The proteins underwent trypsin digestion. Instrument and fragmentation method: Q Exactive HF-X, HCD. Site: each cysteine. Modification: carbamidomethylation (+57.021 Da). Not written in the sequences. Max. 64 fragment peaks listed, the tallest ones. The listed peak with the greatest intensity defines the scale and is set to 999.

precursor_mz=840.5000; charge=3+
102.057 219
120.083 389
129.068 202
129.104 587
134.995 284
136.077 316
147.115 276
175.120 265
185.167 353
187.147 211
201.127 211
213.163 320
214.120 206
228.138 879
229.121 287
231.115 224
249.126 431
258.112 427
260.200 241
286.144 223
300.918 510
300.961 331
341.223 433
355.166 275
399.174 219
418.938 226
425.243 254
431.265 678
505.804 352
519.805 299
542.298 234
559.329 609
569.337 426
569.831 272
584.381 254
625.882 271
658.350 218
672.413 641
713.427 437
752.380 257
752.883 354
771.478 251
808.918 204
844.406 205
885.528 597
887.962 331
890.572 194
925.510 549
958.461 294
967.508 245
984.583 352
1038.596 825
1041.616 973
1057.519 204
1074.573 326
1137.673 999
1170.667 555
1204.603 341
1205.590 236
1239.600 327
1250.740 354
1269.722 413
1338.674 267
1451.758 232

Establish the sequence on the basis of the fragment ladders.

Neutral mass 2518.478 Da (precursor m/z 840.5000, 3+).

We read the y series from the C-terminus, starting from water plus a proton (19.018):
y1 147.115: +128.097 = K
y2 260.200: +113.085 = L/I
y4 431.265: +171.065 = maybe G + N; order not shown
y5 559.329: +128.064 = Q
y6 672.413: +113.084 = L/I
y7 771.478: +99.065 = V
y8 885.528: +114.050 = N
y9 984.583: +99.055 = V
y10 1041.616: +57.033 = G
y11 1170.667: +129.051 = E
y12 1269.722: +99.055 = V
Final y -> MH+: 1249.76 = unidentified residues

b series, read from the N-terminus, beginning at a proton (1.007):
b? 584.381: +583.374 = unidentified residues
b? 713.427: +129.046 = E
b? 925.510: +212.083 = maybe D + P; order not shown
b? 1038.596: +113.086 = L/I
b? 1137.673: +99.077 = V
b? 1250.740: +113.067 = L/I

Combined: {583.374}E{212.083}LVLVEGVNVLQ{171.065}LK. These steps give only the mass of each gap. Leu and Ile weigh the same, so both are written L.

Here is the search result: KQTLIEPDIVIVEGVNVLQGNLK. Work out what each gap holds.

KQTLI accounts for the 583.374 gap (calc. 583.369).
PD accounts for the 212.083 gap (calc. 212.080).
GN accounts for the 171.065 gap (calc. 171.064).
Whole peptide: calculated 2518.437 Da, measured 2518.478.

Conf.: almost certain, 99%
Identified fragments: 102.06 [Imm-E], 129.10 [y1-H2O+], 147.12 [y1+], 185.17 [int. IV-CO], 201.13 [int. DI-CO], 213.16 [int. IV], 214.12 [int. VN], 228.14 [int. NL], 229.12 [int. DI], 260.20 [y2+], 286.14 [int. VEG], 341.22 [int. VLQ], 425.24 [int. PDIV], 431.27 [y4+], 519.81 [b9++], 542.30 [y5-NH3+], 559.33 [y5+], 569.34 [b10++], 584.38 [b5+], 625.88 [b11++], 672.41 [y6+], 713.43 [b6+], 771.48 [y7+], 885.53 [y8+], 925.51 [b8+], 984.58 [y9+], 1038.60 [b9+], 1041.62 [y10+], 1137.67 [b10+], 1170.67 [y11+], 1250.74 [b11+], 1269.72 [y12+]